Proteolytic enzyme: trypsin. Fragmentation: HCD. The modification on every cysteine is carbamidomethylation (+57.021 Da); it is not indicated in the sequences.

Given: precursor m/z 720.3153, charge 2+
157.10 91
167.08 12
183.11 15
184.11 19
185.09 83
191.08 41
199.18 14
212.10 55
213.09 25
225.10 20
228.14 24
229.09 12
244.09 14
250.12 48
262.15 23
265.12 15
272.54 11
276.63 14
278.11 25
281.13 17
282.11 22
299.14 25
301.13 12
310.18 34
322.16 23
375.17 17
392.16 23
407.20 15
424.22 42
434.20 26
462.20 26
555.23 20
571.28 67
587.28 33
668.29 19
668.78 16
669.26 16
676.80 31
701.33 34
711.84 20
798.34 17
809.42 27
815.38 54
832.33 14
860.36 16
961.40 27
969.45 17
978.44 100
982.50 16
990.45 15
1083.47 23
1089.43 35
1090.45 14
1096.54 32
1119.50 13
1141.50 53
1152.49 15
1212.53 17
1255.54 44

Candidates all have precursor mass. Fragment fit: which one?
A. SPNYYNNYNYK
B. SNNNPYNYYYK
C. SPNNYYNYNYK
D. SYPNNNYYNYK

A fits best. Matched b and y fragment ions: 12 for A, 2 for B, 9 for C and 6 for D.

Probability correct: 0.99
Peak labels: 157.10 (a(2)), 167.08 (b(2)-H2O), 184.11 (int. PN-CO), 185.09 (b(2)), 212.10 (int. PN), 229.09 (int. NN), 250.12 (int. NY-CO), 278.11 (int. NY), 281.13 (b(3)-H2O), 282.11 (b(3)-NH3), 299.14 (b(3)), 310.18 (y(2)), 392.16 (int. YNN), 407.20 (y(3)-NH3), 424.22 (y(3)), 434.20 (a(4)), 462.20 (b(4)), 587.28 (y(4)), 668.29 (y(10)-NH3²⁺), 676.80 (y(10)²⁺), 701.33 (y(5)), 798.34 (y(6)-NH3), 815.38 (y(6)), 961.40 (y(7)-NH3), 978.44 (y(7)), 1141.50 (y(8)), 1255.54 (y(9))